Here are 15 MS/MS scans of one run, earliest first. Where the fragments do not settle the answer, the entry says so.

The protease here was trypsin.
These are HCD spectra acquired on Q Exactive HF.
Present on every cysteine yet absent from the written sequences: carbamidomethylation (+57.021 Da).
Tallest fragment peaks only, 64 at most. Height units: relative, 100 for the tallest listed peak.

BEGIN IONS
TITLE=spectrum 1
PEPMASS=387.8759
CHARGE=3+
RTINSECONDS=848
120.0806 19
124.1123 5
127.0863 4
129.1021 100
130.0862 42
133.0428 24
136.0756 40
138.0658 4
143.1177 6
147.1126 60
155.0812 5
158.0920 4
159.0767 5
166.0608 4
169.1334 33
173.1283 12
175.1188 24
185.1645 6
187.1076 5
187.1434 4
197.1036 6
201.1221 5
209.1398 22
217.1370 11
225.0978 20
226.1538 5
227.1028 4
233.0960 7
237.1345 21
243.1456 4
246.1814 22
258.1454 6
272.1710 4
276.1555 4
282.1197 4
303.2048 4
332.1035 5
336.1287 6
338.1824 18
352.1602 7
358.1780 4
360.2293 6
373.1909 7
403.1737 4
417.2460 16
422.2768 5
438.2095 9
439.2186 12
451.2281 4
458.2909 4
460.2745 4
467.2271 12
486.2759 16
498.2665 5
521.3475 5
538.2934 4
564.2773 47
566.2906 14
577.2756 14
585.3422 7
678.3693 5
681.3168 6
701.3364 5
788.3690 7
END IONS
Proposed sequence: KPM[Oxidation]LVCGGGVK
Conf.: 99%
Also possible: none
Explained intensity: 42%
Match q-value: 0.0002
Observed mass: 1160.606 Da
Identified fragments: 147.1126 [y1 +K] | 246.1814 [y2 +V] | 303.2048 [y3 +G] | 360.2293 [y4 +G] | 417.2460 [y5 +G] | 577.2756 [y6 +C] | 226.1538 [b2 +KP] | 373.1909 [b3 +M[Oxidation]] | 486.2759 [b4 +L] | 585.3422 [b5 +V] | 129.1021 [y1-H2O] | 130.0862 [y1-NH3] | 422.2768 [b4-CH4SO] | 521.3475 [b5-CH4SO] | 332.1035 [internal CGGG] | 358.1780 [internal PM[Oxidation]L] | 133.0428 [immonium C(cam)]

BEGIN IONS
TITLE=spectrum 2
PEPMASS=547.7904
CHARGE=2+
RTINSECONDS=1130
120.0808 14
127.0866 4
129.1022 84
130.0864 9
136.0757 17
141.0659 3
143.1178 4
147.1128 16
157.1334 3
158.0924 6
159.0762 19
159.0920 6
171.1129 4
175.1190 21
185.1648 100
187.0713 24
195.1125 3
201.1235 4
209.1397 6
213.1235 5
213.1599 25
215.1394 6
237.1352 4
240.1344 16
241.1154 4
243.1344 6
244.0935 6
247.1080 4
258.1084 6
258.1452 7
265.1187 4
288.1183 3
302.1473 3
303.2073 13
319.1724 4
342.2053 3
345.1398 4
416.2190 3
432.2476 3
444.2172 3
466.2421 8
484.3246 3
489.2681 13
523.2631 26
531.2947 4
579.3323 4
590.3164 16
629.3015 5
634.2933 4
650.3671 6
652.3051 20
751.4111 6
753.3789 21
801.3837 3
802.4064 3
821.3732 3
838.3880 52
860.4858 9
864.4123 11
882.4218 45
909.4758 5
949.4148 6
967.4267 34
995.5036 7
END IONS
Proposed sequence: VIEYTGEGVK
Conf.: 99%
Also possible: none
Explained intensity: 50%
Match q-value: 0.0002
Observed mass: 1093.566 Da
Identified fragments: 147.1128 [y1 +K] | 303.2073 [y3 +GV] | 432.2476 [y4 +E] | 489.2681 [y5 +G] | 590.3164 [y6 +T] | 753.3789 [y7 +Y] | 882.4218 [y8 +E] | 995.5036 [y9 +I] | 213.1599 [b2 +VI] | 342.2053 [b3 +E] | 129.1022 [y1-H2O] | 130.0864 [y1-NH3] | 864.4123 [y8-H2O] | 185.1648 [a2] | 244.0935 [internal GEG] | 288.1183 [internal TGE] | 345.1398 [internal TGEG] | 136.0757 [immonium Y]

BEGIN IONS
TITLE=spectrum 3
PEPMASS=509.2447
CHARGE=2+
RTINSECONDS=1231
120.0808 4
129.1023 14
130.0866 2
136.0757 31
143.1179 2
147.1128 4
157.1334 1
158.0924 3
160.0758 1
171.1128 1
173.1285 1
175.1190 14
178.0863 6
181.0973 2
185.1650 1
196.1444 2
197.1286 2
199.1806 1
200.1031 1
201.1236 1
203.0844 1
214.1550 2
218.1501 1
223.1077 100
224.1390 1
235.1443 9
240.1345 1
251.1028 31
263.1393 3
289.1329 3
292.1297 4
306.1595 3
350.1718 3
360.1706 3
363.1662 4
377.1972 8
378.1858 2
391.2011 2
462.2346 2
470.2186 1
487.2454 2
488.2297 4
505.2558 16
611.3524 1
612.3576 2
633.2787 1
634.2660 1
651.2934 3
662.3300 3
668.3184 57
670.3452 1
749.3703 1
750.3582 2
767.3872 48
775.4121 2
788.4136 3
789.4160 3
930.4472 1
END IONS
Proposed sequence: SYVYQAMR
Conf.: 99%
Also possible: none
Explained intensity: 83%
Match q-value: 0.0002
Observed mass: 1016.475 Da
Identified fragments: 175.1190 [y1 +R] | 306.1595 [y2 +M] | 377.1972 [y3 +A] | 505.2558 [y4 +Q] | 668.3184 [y5 +Y] | 767.3872 [y6 +V] | 930.4472 [y7 +Y] | 251.1028 [b2 +SY] | 350.1718 [b3 +V] | 158.0924 [y1-NH3] | 289.1329 [y2-NH3] | 360.1706 [y3-NH3] | 487.2454 [y4-H2O] | 488.2297 [y4-NH3] | 651.2934 [y5-NH3] | 750.3582 [y6-NH3] | 223.1077 [a2] | 200.1031 [internal QA] | 203.0844 [internal AM] | 235.1443 [internal YV-CO] | 263.1393 [internal YV] | 292.1297 [internal YQ] | 363.1662 [internal YQA] | 391.2011 [internal VYQ] | 462.2346 [internal VYQA] | 136.0757 [immonium Y]

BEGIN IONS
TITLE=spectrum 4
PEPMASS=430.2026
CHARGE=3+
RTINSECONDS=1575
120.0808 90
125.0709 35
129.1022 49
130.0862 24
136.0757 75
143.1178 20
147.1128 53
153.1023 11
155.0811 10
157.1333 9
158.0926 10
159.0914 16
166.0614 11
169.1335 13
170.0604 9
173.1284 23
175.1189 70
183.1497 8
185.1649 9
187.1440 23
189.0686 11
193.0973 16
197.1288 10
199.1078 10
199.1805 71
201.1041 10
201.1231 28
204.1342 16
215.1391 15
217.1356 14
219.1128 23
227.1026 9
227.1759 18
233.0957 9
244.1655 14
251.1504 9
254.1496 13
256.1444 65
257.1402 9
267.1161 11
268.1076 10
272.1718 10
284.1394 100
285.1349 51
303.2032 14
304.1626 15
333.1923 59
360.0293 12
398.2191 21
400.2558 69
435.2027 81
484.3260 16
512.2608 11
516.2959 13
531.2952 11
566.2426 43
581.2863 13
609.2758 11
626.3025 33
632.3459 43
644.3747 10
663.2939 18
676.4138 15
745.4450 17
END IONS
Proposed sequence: FHLNNPMMER
Conf.: 99%
Also possible: none
Explained intensity: 28%
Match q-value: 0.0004
Observed mass: 1287.586 Da
Identified fragments: 175.1189 [y1 +R] | 304.1626 [y2 +E] | 435.2027 [y3 +M] | 566.2426 [y4 +M] | 663.2939 [y5 +P] | 285.1349 [b2 +FH] | 398.2191 [b3 +L] | 512.2608 [b4 +N] | 626.3025 [b5 +N] | 158.0926 [y1-NH3] | 609.2758 [b5-NH3] | 257.1402 [a2] | 120.0808 [immonium F]

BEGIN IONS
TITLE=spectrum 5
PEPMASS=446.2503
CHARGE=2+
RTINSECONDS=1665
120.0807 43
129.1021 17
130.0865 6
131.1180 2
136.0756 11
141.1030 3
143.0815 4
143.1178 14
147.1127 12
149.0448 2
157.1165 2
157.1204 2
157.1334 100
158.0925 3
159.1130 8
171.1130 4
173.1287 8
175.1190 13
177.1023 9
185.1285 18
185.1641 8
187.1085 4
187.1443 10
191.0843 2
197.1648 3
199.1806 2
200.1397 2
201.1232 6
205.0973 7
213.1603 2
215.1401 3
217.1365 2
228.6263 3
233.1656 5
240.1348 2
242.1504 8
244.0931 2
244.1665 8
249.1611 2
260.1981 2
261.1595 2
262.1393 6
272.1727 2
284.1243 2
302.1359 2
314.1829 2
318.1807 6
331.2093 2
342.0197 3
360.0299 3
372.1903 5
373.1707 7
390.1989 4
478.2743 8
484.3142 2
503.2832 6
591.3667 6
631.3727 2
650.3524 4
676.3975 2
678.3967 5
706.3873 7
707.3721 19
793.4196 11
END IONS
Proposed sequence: ALGFLQDK
Conf.: 99%
Also possible: none
Explained intensity: 64%
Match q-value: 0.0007
Observed mass: 890.486 Da
Identified fragments: 147.1127 [y1 +K] | 262.1393 [y2 +D] | 390.1989 [y3 +Q] | 503.2832 [y4 +L] | 650.3524 [y5 +F] | 707.3721 [y6 +G] | 185.1285 [b2 +AL] | 242.1504 [b3 +G] | 129.1021 [y1-H2O] | 130.0865 [y1-NH3] | 372.1903 [y3-H2O] | 373.1707 [y3-NH3] | 157.1334 [a2] | 143.1178 [internal LG-CO] | 171.1130 [internal LG] | 177.1023 [internal GF-CO] | 205.0973 [internal GF] | 233.1656 [internal FL-CO] | 244.0931 [internal QD] | 261.1595 [internal FL] | 318.1807 [internal LGF] | 120.0807 [immonium F]

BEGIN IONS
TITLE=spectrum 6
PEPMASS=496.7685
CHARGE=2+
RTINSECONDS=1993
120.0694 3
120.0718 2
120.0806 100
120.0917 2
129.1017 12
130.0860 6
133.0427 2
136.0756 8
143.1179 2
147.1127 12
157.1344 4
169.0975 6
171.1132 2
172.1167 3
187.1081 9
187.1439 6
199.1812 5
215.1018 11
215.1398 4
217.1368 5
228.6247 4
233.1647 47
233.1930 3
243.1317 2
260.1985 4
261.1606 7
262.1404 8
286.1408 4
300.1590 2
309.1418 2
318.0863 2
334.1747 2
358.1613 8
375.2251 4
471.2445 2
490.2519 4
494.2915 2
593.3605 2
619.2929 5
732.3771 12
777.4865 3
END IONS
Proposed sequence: FILEDLDK
Conf.: 99%
Also possible: none
Explained intensity: 68%
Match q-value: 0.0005
Observed mass: 991.522 Da
Identified fragments: 147.1127 [y1 +K] | 262.1404 [y2 +D] | 375.2251 [y3 +L] | 490.2519 [y4 +D] | 619.2929 [y5 +E] | 732.3771 [y6 +L] | 261.1606 [b2 +FI] | 129.1017 [y1-H2O] | 130.0860 [y1-NH3] | 233.1647 [a2] | 358.1613 [internal LED] | 471.2445 [internal ILED] | 120.0806 [immonium F]

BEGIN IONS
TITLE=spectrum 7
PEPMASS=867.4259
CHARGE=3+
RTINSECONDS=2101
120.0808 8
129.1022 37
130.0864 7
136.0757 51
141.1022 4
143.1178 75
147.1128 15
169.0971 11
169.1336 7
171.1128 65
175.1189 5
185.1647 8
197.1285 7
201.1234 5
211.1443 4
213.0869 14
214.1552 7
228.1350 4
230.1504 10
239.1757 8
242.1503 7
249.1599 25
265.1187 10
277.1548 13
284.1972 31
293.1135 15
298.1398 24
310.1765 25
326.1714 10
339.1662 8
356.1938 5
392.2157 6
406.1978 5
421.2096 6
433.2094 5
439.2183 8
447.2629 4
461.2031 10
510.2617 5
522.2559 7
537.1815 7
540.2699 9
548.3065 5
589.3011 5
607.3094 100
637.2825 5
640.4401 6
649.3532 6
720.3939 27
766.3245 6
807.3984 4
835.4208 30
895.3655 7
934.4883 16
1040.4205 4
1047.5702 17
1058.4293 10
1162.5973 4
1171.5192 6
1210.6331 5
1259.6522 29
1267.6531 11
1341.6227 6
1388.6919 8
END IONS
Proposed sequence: AVIYEEDYTKEPDLVDIPAEYK
Conf.: 99%
Also possible: none
Explained intensity: 82%
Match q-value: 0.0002
Observed mass: 2599.256 Da
Identified fragments: 147.1128 [y1 +K] | 310.1765 [y2 +Y] | 439.2183 [y3 +E] | 510.2617 [y4 +A] | 607.3094 [y5 +P] | 720.3939 [y6 +I] | 835.4208 [y7 +D] | 934.4883 [y8 +V] | 1047.5702 [y9 +L] | 1162.5973 [y10 +D] | 1259.6522 [y11 +P] | 1388.6919 [y12 +E] | 171.1128 [b2 +AV] | 284.1972 [b3 +I] | 447.2629 [b4 +Y] | 1341.6227 [b11] | 129.1022 [y1-H2O] | 130.0864 [y1-NH3] | 421.2096 [y3-H2O] | 589.3011 [y5-H2O] | 143.1178 [a2] | 141.1022 [internal PA-CO] | 169.0971 [internal PA] | 211.1443 [internal IP] | 213.0869 [internal PD] | 230.1504 [internal TK] | 249.1599 [internal IY-CO] | 265.1187 [internal YT] | 277.1548 [internal IY] | 293.1135 [internal YE] | 298.1398 [internal PAE] | 326.1714 [internal PDL] | 406.1978 [internal IYE] | 461.2031 [internal PAEY] | 522.2559 [internal YTKE] | 537.1815 [internal YEED] | 540.2699 [internal PDLVD] | 136.0757 [immonium Y]

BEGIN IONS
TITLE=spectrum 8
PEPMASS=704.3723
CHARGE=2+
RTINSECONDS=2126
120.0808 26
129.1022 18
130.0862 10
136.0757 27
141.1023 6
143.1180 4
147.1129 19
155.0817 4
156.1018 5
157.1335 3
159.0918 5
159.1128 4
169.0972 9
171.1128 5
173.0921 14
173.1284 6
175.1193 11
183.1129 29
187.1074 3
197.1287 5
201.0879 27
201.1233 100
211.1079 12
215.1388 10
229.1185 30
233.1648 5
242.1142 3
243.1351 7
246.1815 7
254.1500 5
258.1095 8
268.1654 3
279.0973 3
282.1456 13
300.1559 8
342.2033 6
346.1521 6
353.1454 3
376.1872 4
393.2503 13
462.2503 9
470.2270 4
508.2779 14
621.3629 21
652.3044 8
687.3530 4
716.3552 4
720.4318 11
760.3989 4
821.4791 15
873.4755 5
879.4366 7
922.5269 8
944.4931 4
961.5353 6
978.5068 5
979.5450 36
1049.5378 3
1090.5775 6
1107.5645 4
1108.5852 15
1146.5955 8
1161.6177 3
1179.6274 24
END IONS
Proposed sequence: EVAEGTTVLDFVK
Conf.: 99%
Also possible: none
Explained intensity: 66%
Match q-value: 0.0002
Observed mass: 1406.730 Da
Identified fragments: 147.1129 [y1 +K] | 246.1815 [y2 +V] | 393.2503 [y3 +F] | 508.2779 [y4 +D] | 621.3629 [y5 +L] | 720.4318 [y6 +V] | 821.4791 [y7 +T] | 922.5269 [y8 +T] | 979.5450 [y9 +G] | 1108.5852 [y10 +E] | 1179.6274 [y11 +A] | 229.1185 [b2 +EV] | 300.1559 [b3 +A] | 129.1022 [y1-H2O] | 130.0862 [y1-NH3] | 961.5353 [y9-H2O] | 1090.5775 [y10-H2O] | 1161.6177 [y11-H2O] | 211.1079 [b2-H2O] | 282.1456 [b3-H2O] | 201.1233 [a2] | 143.1180 [internal VA-CO] | 171.1128 [internal VA] | 173.0921 [internal AE-CO] | 201.0879 [internal AE] | 258.1095 [internal AEG] | 376.1872 [internal LDF] | 120.0808 [immonium F]

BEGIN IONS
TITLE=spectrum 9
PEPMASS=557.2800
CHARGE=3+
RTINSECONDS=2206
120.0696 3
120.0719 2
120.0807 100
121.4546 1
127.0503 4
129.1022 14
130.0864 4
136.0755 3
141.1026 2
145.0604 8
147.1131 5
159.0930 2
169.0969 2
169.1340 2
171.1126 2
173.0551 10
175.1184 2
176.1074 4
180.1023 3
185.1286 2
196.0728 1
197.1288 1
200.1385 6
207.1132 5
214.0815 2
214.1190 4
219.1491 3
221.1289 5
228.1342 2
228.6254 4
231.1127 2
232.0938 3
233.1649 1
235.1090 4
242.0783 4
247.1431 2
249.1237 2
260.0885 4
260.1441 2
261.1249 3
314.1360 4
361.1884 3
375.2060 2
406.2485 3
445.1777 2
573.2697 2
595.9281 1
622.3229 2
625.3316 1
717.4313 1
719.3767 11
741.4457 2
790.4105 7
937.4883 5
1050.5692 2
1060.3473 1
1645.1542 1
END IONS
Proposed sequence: DGSFVNLFAPTDMKK
Conf.: 99%
Also possible: none
Explained intensity: 80%
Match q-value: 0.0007
Observed mass: 1668.818 Da
Identified fragments: 147.1131 [y1 +K] | 406.2485 [y3 +MK] | 622.3229 [y5 +TD] | 719.3767 [y6 +P] | 790.4105 [y7 +A] | 937.4883 [y8 +F] | 1050.5692 [y9 +L] | 173.0551 [b2 +DG] | 260.0885 [b3 +S] | 129.1022 [y1-H2O] | 130.0864 [y1-NH3] | 242.0783 [b3-H2O] | 145.0604 [a2] | 232.0938 [a3] | 141.1026 [internal AP-CO] | 169.0969 [internal AP] | 200.1385 [internal NL-CO] | 207.1132 [internal SF-CO] | 214.1190 [internal VN] | 219.1491 [internal FV-CO] | 228.1342 [internal NL] | 235.1090 [internal SF] | 247.1431 [internal FV] | 260.1441 [internal MK] | 314.1360 [internal PTD] | 361.1884 [internal FVN] | 375.2060 [internal NLF] | 445.1777 [internal PTDM] | 573.2697 [internal PTDMK] | 120.0807 [immonium F]

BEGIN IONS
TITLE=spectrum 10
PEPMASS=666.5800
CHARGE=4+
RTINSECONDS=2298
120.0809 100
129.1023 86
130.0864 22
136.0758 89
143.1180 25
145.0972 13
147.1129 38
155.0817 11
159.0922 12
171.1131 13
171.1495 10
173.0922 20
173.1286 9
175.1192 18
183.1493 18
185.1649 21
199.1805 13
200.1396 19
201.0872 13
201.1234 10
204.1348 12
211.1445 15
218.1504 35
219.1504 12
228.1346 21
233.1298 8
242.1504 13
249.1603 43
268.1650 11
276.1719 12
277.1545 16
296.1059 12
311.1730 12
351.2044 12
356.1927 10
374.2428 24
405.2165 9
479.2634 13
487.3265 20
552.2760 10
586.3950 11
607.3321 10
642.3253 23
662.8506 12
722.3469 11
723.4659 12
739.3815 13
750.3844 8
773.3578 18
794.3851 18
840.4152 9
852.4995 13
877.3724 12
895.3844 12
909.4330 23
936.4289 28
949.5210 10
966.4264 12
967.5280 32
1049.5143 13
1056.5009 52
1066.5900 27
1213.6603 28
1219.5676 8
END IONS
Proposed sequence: FKEMEETAEGGLQFVDEHVIGVAK
Conf.: 99%
Also possible: none
Explained intensity: 46%
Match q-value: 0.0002
Observed mass: 2662.291 Da
Identified fragments: 147.1129 [y1 +K] | 218.1504 [y2 +A] | 374.2428 [y4 +GV] | 487.3265 [y5 +I] | 586.3950 [y6 +V] | 852.4995 [y8 +EH] | 967.5280 [y9 +D] | 1066.5900 [y10 +V] | 1213.6603 [y11 +F] | 607.3321 [y11++] | 276.1719 [b2 +FK] | 405.2165 [b3 +E] | 895.3844 [b7] | 966.4264 [b8 +A] | 129.1023 [y1-H2O] | 130.0864 [y1-NH3] | 200.1396 [y2-H2O] | 201.1234 [y2-NH3] | 949.5210 [y9-H2O] | 662.8506 [y12-NH3++] | 877.3724 [b7-H2O] | 228.1346 [internal GGL] | 356.1927 [internal GGLQ] | 479.2634 [internal EHVI] | 120.0809 [immonium F]
Probable second peptide in the scan: LYFDELTFER [z=2] - 175.1192 [y1] | 277.1545 [b2] | 552.2760 [y4] | 909.4330 [y7] | 1056.5009 [y8] | 1219.5676 [y9]

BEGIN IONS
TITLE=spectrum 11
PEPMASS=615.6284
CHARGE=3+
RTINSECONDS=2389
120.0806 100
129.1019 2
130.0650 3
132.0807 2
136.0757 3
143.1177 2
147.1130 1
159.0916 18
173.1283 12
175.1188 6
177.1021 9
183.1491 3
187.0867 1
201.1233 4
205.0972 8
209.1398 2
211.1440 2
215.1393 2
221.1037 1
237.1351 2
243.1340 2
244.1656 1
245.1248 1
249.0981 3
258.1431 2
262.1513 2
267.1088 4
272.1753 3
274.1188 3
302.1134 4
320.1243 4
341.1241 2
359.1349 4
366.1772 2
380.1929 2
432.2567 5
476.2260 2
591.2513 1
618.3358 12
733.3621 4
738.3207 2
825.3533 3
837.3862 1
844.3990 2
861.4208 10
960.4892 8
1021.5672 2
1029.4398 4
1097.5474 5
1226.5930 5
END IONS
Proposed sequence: FGDWIEHVQDWGLSR
Conf.: 50%
Also possible: FGDWLEHVQDWGLSR (confidence 50%)
These differ only by I and L, which have the same mass.
Observed mass: 1843.863 Da
Identified fragments, assuming the first: 175.1188 [y1 +R] | 262.1513 [y2 +S] | 432.2567 [y4 +GL] | 618.3358 [y5 +W] | 733.3621 [y6 +D] | 861.4208 [y7 +Q] | 960.4892 [y8 +V] | 1097.5474 [y9 +H] | 1226.5930 [y10 +E] | 205.0972 [b2 +FG] | 320.1243 [b3 +D] | 245.1248 [y2-NH3] | 844.3990 [y7-NH3] | 187.0867 [b2-H2O] | 302.1134 [b3-H2O] | 177.1021 [a2] | 173.1283 [internal LS-CO] | 201.1233 [internal LS] | 209.1398 [internal HV-CO] | 215.1393 [internal IE-CO] | 237.1351 [internal HV] | 243.1340 [internal IE] | 249.0981 [internal EH-H2O] | 258.1431 [internal GLS] | 267.1088 [internal EH] | 359.1349 [internal GDW] | 366.1772 [internal EHV] | 380.1929 [internal IEH] | 120.0806 [immonium F] | 159.0916 [immonium W]

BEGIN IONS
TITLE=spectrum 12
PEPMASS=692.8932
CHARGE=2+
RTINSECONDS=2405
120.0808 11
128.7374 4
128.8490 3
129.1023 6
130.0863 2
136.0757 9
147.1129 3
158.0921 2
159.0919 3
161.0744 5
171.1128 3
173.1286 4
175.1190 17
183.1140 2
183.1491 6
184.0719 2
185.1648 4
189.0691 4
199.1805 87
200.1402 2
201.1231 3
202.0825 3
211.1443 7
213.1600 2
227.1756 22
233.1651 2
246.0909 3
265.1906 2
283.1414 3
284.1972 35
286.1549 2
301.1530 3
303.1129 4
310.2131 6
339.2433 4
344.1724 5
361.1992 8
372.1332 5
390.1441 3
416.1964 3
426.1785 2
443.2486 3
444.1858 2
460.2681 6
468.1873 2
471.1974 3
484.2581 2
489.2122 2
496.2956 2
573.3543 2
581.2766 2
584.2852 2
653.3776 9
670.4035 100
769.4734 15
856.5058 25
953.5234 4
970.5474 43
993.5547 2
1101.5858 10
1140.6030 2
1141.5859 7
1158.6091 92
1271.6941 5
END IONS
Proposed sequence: IIGMNSVPIVWR
Conf.: 99%
Also possible: none
Explained intensity: 87%
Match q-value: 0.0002
Observed mass: 1383.772 Da
Identified fragments: 175.1190 [y1 +R] | 361.1992 [y2 +W] | 460.2681 [y3 +V] | 573.3543 [y4 +I] | 670.4035 [y5 +P] | 769.4734 [y6 +V] | 856.5058 [y7 +S] | 970.5474 [y8 +N] | 1101.5858 [y9 +M] | 1158.6091 [y10 +G] | 1271.6941 [y11 +I] | 227.1756 [b2 +II] | 284.1972 [b3 +G] | 158.0921 [y1-NH3] | 344.1724 [y2-NH3] | 653.3776 [y5-NH3] | 953.5234 [y8-NH3] | 1140.6030 [y10-H2O] | 1141.5859 [y10-NH3] | 199.1805 [a2] | 161.0744 [internal GM-CO] | 171.1128 [internal IG] | 183.1491 [internal PI-CO] | 184.0719 [internal NS-H2O] | 185.1648 [internal IV-CO] | 189.0691 [internal GM] | 202.0825 [internal NS] | 211.1443 [internal PI] | 213.1600 [internal IV] | 246.0909 [internal MN] | 283.1414 [internal NSV-H2O] | 286.1549 [internal VW] | 301.1530 [internal NSV] | 303.1129 [internal GMN] | 310.2131 [internal VPI] | 390.1441 [internal GMNS] | 416.1964 [internal IGMN] | 496.2956 [internal PIVW] | 159.0919 [immonium W]

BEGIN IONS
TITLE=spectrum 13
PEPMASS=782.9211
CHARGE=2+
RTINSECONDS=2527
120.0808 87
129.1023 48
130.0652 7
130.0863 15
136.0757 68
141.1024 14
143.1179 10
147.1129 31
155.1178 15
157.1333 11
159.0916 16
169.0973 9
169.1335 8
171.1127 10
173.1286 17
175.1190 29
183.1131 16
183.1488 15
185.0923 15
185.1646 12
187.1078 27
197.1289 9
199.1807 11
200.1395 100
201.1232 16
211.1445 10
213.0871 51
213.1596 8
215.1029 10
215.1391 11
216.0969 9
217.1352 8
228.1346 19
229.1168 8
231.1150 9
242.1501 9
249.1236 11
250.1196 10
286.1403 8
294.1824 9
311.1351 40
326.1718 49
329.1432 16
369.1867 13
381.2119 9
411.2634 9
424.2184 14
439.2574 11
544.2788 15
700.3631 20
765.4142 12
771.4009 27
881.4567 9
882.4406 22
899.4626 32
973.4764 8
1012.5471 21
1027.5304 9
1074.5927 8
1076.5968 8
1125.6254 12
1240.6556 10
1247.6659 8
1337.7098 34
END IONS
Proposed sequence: NIPDLIQAGVYSFK
Conf.: 99%
Also possible: none
Explained intensity: 63%
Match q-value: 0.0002
Observed mass: 1563.828 Da
Identified fragments: 147.1129 [y1 +K] | 294.1824 [y2 +F] | 381.2119 [y3 +S] | 544.2788 [y4 +Y] | 700.3631 [y6 +GV] | 771.4009 [y7 +A] | 899.4626 [y8 +Q] | 1012.5471 [y9 +I] | 1125.6254 [y10 +L] | 1240.6556 [y11 +D] | 1337.7098 [y12 +P] | 228.1346 [b2 +NI] | 129.1023 [y1-H2O] | 130.0863 [y1-NH3] | 881.4567 [y8-H2O] | 882.4406 [y8-NH3] | 200.1395 [a2] | 183.1488 [internal IP-CO] | 185.0923 [internal PD-CO] | 201.1232 [internal DL-CO] | 211.1445 [internal IP] | 213.0871 [internal PD] | 229.1168 [internal DL] | 242.1501 [internal IQ] | 326.1718 [internal IPD] | 439.2574 [internal IPDL] | 120.0808 [immonium F] | 136.0757 [immonium Y]

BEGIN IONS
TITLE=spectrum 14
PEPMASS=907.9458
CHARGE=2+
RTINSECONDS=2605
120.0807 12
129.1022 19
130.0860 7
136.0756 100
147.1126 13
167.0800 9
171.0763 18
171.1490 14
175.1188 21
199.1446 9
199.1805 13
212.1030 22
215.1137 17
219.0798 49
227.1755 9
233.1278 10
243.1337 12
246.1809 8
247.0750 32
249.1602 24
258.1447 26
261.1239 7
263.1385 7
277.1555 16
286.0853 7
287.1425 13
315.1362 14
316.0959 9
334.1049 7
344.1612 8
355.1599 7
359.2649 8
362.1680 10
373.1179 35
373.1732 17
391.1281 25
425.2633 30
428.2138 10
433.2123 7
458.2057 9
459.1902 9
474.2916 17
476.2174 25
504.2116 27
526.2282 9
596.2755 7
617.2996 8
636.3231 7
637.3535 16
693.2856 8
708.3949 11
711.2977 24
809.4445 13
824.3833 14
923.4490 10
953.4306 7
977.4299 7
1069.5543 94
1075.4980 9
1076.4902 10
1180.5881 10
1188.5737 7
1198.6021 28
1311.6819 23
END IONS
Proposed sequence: DMSGLLEPYTAYDLVK
Conf.: 99%
Also possible: none
Explained intensity: 64%
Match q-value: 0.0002
Observed mass: 1813.877 Da
Identified fragments: 147.1126 [y1 +K] | 246.1809 [y2 +V] | 359.2649 [y3 +L] | 474.2916 [y4 +D] | 637.3535 [y5 +Y] | 708.3949 [y6 +A] | 809.4445 [y7 +T] | 1069.5543 [y9 +PY] | 1198.6021 [y10 +E] | 1311.6819 [y11 +L] | 247.0750 [b2 +DM] | 334.1049 [b3 +S] | 391.1281 [b4 +G] | 504.2116 [b5 +L] | 617.2996 [b6 +L] | 129.1022 [y1-H2O] | 130.0860 [y1-NH3] | 1180.5881 [y10-H2O] | 316.0959 [b3-H2O] | 373.1179 [b4-H2O] | 219.0798 [a2] | 476.2174 [a5] | 199.1805 [internal LL-CO] | 227.1755 [internal LL] | 233.1278 [internal PY-CO] | 243.1337 [internal LE] | 258.1447 [internal SGL] | 261.1239 [internal PY] | 344.1612 [internal PYT-H2O] | 362.1680 [internal PYT] | 711.2977 [internal PYTAYD] | 136.0756 [immonium Y]

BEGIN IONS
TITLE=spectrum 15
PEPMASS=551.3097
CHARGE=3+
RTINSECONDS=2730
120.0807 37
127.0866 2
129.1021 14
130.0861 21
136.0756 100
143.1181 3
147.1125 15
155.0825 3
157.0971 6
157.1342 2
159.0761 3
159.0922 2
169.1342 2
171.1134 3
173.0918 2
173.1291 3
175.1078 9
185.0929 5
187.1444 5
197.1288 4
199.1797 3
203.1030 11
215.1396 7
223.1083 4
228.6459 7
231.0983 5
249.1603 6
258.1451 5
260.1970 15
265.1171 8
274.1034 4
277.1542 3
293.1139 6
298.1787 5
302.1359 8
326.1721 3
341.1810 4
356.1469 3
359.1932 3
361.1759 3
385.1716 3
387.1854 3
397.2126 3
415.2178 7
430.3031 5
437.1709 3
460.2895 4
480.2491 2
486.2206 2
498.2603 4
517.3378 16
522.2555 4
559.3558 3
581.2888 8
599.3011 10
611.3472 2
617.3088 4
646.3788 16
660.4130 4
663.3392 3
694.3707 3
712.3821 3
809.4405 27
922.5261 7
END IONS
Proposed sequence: TTLTEALLYESGIIK
Conf.: 99%
Also possible: none
Explained intensity: 72%
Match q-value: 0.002
Observed mass: 1650.907 Da
Identified fragments: 147.1125 [y1 +K] | 260.1970 [y2 +I] | 187.1444 [y3++ +I] | 430.3031 [y4 +G] | 517.3378 [y5 +S] | 646.3788 [y6 +E] | 809.4405 [y7 +Y] | 922.5261 [y8 +L] | 203.1030 [b2 +TT] | 617.3088 [b6] | 129.1021 [y1-H2O] | 130.0861 [y1-NH3] | 185.0929 [b2-H2O] | 298.1787 [b3-H2O] | 599.3011 [b6-H2O] | 712.3821 [b7-H2O] | 175.1078 [a2] | 143.1181 [internal GI-CO] | 171.1134 [internal GI] | 197.1288 [internal TL-H2O] | 215.1396 [internal TL] | 231.0983 [internal TE] | 249.1603 [internal LY-CO] | 258.1451 [internal SGI] | 265.1171 [internal YE-CO] | 274.1034 [internal ESG] | 277.1542 [internal LY] | 293.1139 [internal YE] | 302.1359 [internal TEA] | 387.1854 [internal ESGI] | 415.2178 [internal LTEA] | 437.1709 [internal YESG] | 136.0756 [immonium Y]